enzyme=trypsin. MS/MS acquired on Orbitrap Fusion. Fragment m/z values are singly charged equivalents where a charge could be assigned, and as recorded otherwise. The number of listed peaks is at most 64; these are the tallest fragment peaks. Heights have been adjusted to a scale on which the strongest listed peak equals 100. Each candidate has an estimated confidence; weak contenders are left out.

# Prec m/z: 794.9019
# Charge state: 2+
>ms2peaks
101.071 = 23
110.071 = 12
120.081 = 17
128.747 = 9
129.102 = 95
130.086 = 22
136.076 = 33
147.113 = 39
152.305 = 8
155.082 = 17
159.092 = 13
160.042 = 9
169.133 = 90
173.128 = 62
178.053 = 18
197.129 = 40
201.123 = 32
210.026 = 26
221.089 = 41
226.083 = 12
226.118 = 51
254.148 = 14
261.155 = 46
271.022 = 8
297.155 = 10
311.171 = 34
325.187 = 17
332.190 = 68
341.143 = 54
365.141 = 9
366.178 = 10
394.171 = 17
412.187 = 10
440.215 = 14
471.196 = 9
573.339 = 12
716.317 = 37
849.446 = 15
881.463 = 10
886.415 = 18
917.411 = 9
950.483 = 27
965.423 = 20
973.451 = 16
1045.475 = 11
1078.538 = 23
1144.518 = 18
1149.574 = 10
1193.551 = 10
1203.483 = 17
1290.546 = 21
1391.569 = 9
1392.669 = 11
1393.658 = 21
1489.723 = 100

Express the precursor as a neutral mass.
It comes to 1587.789 Da, via (m/z − 1.00728) × 2.

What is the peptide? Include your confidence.
VPGADAQTFEQIANK
Posterior probability: 99%

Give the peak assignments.
y14 at 1489.723; y1-H2O at 129.102; a2 at 169.133; y3 at 332.190; internal PGAD at 341.143; internal PGA at 226.118; y2 at 261.155; b2 at 197.129; y1 at 147.113; y8 at 950.483; immonium Q at 101.071; y9 at 1078.538; y1-NH3 at 130.086; b11 at 1144.518; immonium F at 120.081; internal PG at 155.082; b4 at 325.187; y7 at 849.446; b5 at 440.215; b3 at 254.148; y5 at 573.339; y13 at 1392.669; y10 at 1149.574

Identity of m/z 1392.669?
The ion y13 accounts for m/z 1392.669: the last 13 residues (GADAQTFEQIANK), charge 1+.

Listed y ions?
y1, y2, y3, y5, y7, y8, y9, y10, y13 and y14.

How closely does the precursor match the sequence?
m/z (calc) = 794.9019; error = 0.0 ppm.